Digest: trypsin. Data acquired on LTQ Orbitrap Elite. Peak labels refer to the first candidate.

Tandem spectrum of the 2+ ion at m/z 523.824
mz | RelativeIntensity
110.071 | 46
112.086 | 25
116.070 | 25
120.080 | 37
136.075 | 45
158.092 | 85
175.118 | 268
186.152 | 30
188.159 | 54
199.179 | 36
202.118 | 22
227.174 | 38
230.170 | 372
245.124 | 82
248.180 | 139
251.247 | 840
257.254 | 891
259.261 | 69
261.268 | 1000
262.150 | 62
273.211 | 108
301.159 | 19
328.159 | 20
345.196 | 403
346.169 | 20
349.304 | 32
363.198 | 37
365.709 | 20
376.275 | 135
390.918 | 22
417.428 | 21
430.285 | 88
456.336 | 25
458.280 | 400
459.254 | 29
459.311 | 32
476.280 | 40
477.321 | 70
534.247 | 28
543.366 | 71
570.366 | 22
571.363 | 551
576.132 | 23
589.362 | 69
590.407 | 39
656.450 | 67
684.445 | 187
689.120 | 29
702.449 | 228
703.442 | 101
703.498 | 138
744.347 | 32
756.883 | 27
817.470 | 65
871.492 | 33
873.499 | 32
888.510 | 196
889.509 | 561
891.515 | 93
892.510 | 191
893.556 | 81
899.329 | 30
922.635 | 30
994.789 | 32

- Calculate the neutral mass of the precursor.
  1045.633 Da; that is (m/z − 1.00728) times 2.

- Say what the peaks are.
  y1 175.118 | y2 262.150 | y3 363.198 | y4 476.280 | y5 589.362 | y6 702.449 | b1 345.196 | b2 458.280 | b3 571.363 | b4 684.445 | y1-NH3 158.092 | y2-NH3 245.124 | y3-NH3 346.169 | y4-NH3 459.254 | a2 430.285 | a3 543.366 | a4 656.450 | imm. R-NH3 112.086 | whole tag 230.170

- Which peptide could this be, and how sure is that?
  (tmt)-DLLLTSR, 0.99

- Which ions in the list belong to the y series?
  y1, y2, y3, y4, y5 and y6.

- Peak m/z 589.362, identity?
  Ion: y5. m/z: 589.362. Corresponds to the last 5 residues (LLTSR), charge 1+.

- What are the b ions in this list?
  b1, b2, b3 and b4.